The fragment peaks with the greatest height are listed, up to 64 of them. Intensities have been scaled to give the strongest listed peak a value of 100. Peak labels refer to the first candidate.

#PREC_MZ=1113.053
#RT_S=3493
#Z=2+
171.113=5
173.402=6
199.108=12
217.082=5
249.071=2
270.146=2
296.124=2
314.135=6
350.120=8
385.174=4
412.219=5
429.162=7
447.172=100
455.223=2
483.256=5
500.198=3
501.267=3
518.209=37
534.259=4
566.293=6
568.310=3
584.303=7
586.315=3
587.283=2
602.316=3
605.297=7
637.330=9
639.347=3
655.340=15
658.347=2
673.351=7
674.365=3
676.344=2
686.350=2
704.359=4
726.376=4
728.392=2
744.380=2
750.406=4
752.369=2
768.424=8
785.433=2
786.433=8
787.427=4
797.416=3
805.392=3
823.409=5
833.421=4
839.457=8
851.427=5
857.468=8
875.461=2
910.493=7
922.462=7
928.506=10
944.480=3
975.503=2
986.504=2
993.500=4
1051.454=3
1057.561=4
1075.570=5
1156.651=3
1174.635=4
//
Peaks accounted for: -
Match: no reliable match
Precursor neutral mass: 2224.091 Da

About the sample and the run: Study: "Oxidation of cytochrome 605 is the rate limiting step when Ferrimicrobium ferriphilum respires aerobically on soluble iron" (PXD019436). The biological source of the sample is Ferrimicrobium acidiphilum DSM 19497. Experimental condition: run type: fraction series; strain: DSM 19497; material: cells; fraction: basic reverse phase fraction 07. The proteins had been digested by trypsin. Recorded with HCD fragmentation (instrument: Orbitrap Fusion).